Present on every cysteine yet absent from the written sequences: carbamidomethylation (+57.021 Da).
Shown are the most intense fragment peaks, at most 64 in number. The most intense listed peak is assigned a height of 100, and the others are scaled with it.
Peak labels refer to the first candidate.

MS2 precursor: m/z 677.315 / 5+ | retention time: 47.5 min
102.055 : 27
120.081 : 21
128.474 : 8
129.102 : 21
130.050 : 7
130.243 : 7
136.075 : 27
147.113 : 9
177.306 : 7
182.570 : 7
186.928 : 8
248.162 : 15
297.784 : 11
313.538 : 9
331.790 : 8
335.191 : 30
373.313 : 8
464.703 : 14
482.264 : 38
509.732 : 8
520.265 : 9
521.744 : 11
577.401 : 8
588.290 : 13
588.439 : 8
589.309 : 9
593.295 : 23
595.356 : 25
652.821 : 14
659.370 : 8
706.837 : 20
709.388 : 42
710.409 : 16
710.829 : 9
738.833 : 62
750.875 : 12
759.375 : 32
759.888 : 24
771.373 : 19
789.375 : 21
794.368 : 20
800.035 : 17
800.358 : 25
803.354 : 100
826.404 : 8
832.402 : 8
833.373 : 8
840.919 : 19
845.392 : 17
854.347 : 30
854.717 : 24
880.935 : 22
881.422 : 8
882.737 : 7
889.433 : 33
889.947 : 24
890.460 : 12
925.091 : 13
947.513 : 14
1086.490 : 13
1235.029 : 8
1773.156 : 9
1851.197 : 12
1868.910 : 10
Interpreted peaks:
- 803.354: b14²⁺
- 738.833: b13²⁺
- 709.388: y6
- 482.264: y4
- 889.433: y14²⁺
- 759.375: y12²⁺
- 854.347: b21³⁺
- 335.191: y3
- 102.055: Imm-E
- 136.075: Imm-Y
- 595.356: y5
- 593.295: y14³⁺
- 880.935: y14-NH3²⁺
- 120.081: Imm-F
- 129.102: y1-H2O
- 794.368: b14-H2O²⁺
- 840.919: y13²⁺
- 248.162: y2
- 652.821: b11²⁺
- 588.290: b10²⁺
- 147.113: y1
- 832.402: y13-NH3²⁺
Match: KPFGNSLFHM[Oxidation]EDGEPYCEKDYINLFSTK, 0.90
Backbone bonds with an ion: 13 of 27; Protein: LIM domain-binding protein 3 (LDB3, O75112); Taxon: Homo sapiens

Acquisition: Sample: Homo sapiens. Proteins were proteolysed with trypsin. The technique used to fragment the peptides was HCD.